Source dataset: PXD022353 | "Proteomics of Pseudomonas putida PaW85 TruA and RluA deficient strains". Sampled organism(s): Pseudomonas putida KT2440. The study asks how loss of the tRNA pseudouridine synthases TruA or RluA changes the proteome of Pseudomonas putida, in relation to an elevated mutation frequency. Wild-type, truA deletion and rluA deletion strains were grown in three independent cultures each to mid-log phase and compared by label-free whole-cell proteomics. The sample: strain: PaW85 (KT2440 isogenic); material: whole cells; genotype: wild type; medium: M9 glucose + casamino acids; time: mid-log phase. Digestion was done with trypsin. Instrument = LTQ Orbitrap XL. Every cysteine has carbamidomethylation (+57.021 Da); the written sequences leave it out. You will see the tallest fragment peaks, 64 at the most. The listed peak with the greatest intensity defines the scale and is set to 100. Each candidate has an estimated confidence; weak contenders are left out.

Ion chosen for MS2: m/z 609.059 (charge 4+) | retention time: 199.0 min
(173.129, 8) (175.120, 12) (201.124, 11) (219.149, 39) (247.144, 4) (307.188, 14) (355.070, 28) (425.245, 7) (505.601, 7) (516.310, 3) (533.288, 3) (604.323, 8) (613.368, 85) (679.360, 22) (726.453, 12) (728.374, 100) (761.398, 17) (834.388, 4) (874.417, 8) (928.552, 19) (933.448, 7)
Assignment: MKVECSVVTSDWDGIIPALNAK
Conf.: 0.60
Lower-ranked matches: none
Annotated peaks:
- y5, 516.310
- y6, 613.368
- y6++, 307.188
- y7, 726.453
- b7, 834.388
- b8, 933.448
- y2-NH3, 201.124